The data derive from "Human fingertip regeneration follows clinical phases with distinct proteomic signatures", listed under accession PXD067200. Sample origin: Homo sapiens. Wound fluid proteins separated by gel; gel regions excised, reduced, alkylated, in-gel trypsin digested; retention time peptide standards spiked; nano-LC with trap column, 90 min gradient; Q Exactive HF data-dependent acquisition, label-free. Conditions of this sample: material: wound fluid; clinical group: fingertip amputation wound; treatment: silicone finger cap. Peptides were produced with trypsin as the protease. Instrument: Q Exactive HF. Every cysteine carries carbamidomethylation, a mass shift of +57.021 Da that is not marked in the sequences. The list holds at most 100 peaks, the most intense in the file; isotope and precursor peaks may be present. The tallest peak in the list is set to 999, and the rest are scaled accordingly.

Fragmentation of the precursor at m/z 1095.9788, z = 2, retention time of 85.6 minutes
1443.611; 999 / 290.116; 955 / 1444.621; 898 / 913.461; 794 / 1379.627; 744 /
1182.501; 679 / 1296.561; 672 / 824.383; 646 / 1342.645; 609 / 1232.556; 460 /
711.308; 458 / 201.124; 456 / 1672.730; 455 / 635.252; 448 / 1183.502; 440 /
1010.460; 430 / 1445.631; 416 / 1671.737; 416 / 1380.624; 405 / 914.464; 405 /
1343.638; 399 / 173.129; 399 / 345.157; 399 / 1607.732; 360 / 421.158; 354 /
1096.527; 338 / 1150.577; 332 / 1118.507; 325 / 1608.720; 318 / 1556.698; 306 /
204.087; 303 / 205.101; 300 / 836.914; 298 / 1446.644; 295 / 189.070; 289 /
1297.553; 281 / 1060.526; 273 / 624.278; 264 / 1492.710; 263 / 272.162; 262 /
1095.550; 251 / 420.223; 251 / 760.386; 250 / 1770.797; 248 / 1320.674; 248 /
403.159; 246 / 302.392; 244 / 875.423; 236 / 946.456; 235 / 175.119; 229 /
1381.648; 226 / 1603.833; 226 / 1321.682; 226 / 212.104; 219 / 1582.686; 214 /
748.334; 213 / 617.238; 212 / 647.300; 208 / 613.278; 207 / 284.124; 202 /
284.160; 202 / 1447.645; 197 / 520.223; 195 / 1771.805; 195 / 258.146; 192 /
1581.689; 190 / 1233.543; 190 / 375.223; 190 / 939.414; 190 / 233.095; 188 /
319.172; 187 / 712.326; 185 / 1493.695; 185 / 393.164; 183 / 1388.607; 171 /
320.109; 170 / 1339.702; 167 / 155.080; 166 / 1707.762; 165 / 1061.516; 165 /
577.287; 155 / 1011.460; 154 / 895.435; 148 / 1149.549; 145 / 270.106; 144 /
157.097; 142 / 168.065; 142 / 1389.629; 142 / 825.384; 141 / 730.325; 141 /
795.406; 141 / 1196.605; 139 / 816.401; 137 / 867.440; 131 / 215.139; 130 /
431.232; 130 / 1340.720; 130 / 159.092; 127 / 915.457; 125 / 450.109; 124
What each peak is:
y1: 175.12
a2: 205.10
b2: 233.10
internal LSG: 258.15
b3: 290.12
y3: 319.17
internal MGM: 320.11
a4: 393.16
y4: 420.22
b4: 421.16
b5: 520.22
b6-H2O: 617.24
y6: 624.28
b6: 635.25
y7: 711.31
b7-H2O: 730.33
b7: 748.33
y8: 824.38
y8 iso1: 825.38
y9-CH4SO: 875.42
y9: 939.41
y10-CH4SO: 946.46
y10: 1010.46
y10 iso1: 1011.46
y12-CH4SO: 1118.51
y12: 1182.50
y12 iso1: 1183.50
y13-CH4SO: 1232.56
y13: 1296.56
y13 iso1: 1297.55
y14: 1443.61
y14 iso1: 1444.62
y14 iso2: 1445.63
y14 iso3: 1446.64
y15: 1556.70
y16-CH4SO: 1607.73
y16: 1671.74
y16 iso1: 1672.73
y17: 1770.80
y17 iso1: 1771.81
Candidate: TMGMVDIFNGDADLSGM(ox)TGSR (prob. 0.99)
Explained intensity: 49%
Source protein: Serpin B3 (SERPINB3, P29508)
Residues: 301-321
Observed mass: 2189.943 Da